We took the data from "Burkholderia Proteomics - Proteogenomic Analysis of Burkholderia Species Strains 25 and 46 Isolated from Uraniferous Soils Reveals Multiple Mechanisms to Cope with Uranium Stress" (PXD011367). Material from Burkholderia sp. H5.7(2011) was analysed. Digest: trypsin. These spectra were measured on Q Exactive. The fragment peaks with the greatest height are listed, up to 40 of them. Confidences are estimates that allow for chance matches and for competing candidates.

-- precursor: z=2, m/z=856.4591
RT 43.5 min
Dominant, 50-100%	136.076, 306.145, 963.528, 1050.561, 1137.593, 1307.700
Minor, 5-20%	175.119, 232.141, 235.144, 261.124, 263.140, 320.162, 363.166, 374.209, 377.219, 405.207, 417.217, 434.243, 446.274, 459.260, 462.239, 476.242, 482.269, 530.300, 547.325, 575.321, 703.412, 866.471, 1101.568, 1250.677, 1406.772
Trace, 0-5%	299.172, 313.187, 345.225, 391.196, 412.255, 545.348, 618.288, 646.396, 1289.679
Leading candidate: AAYVGLSSPYGTVTLGR
Conf.: 99%
Modifications: none
Chemical formula: C77H122N20O24
Calculated mass: 1710.8941 Da
Error: +5.6 ppm
Share of listed intensity explained: 90%
Cleavages seen: 14 of 16
Neutral mass: 1710.904 Da
Identified fragments:
  136.076 imm. Y
  175.119 y1
  232.141 y2
  235.144 int(YV-CO)
  261.124 int(PY)
  263.140 int(YV)
  306.145 b3
  320.162 int(YVG)
  345.225 y3
  391.196 int(AYVG)
  434.243 a5
  446.274 y4
  462.239 b5
  482.269 y9 2+
  545.348 y5
  547.325 a6
  575.321 b6
  646.396 y6
  703.412 y7
  866.471 y8
  963.528 y9
  1050.561 y10
  1137.593 y11
  1250.677 y12
  1289.679 y13-H2O
  1307.700 y13
  1406.772 y14